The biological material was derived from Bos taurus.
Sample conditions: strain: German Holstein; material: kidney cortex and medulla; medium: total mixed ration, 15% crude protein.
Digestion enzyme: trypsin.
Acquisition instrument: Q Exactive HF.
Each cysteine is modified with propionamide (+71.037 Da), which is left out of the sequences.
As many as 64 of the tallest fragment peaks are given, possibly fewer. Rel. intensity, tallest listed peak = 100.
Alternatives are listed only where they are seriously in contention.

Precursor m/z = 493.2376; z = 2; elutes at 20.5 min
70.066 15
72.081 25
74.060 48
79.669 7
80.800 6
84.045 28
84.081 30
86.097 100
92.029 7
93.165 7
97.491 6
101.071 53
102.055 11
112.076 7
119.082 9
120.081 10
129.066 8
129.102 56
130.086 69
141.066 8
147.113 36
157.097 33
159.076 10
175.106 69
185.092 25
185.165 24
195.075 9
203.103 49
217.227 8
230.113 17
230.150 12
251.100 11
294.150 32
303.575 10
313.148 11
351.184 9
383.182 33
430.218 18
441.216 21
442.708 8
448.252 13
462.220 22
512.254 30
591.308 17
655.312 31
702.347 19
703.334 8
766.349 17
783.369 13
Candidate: TTQE[+14.0157]AFM[+15.9949]K
Est. probability: 90%
Modifications: methylation on E4 and oxidation on M7; Monoisotopic mass: 984.4586 Da; Mass error: +2.0 ppm; Share of listed intensity explained: 63%; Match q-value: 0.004; From protein: Fructose-bisphosphate aldolase B (ALDOB, Q3T0S5); Taxon: Bos taurus; Residues whose order the peaks leave open: none
What each peak is: 74.060 -> a1 | 84.045 -> Q-NH3 immonium | 84.081 -> K-NH3 immonium | 101.071 -> Q immonium | 120.081 -> F immonium | 129.102 -> y1-H2O | 130.086 -> y1-NH3 | 147.113 -> y1 | 175.106 -> a2 | 185.092 -> b2-H2O | 203.103 -> b2 | 230.113 -> int TQ | 230.150 -> y2-CH4SO | 294.150 -> y2 | 313.148 -> b3-H2O | 383.182 -> y6-H2O²⁺ | 441.216 -> y3 | 442.708 -> y7²⁺ | 448.252 -> y4-CH4SO | 512.254 -> y4 | 655.312 -> y5 | 766.349 -> y6-NH3 | 783.369 -> y6